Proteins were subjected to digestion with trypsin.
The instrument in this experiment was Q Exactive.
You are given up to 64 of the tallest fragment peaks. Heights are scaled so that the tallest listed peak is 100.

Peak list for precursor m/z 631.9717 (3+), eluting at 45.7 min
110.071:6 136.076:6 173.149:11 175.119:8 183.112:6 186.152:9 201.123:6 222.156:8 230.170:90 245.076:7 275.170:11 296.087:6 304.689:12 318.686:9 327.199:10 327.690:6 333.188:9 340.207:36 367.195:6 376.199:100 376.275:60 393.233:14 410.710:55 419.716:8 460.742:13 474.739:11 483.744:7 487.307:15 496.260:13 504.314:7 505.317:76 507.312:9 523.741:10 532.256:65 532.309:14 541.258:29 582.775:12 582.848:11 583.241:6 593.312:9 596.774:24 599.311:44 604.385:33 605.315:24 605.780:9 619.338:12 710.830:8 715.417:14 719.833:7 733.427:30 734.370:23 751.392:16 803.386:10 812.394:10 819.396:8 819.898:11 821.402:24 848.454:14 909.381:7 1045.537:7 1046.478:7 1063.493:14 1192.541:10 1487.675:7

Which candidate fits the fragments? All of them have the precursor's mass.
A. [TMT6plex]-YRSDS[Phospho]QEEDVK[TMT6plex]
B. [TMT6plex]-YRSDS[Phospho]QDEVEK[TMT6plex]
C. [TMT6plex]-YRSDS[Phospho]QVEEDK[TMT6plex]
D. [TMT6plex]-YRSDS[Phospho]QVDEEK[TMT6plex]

The answer is B, [TMT6plex]-YRSDS[Phospho]QDEVEK[TMT6plex]. The b and y ion matches total 7 for A, 10 for B, 7 for C and 8 for D.

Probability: 0.99
Identified fragments:
b4 2+	376.199
tag ion	230.170
y2	505.317
b7-H3PO4 2+	532.256
y1	376.275
b5-H3PO4 2+	410.710
parent-H3PO4 3+	599.311
y3	604.385
y4	733.427
b8-H3PO4 2+	596.774
b4-NH3	734.370
b4	751.392
y2-H2O	487.307
y4-H2O	715.417
y5	848.454
b7-H3PO4	1063.493
b2-NH3	532.309
b1	393.233
b3-NH3	619.338
b6-H3PO4 2+	474.739
b2 2+	275.170
b8-H3PO4	1192.541
b3 2+	318.686
b10-H3PO4 2+	710.830
int(DE)	245.076
y7-H3PO4	1045.537
b4-H2O 2+	367.195
imm. Y	136.076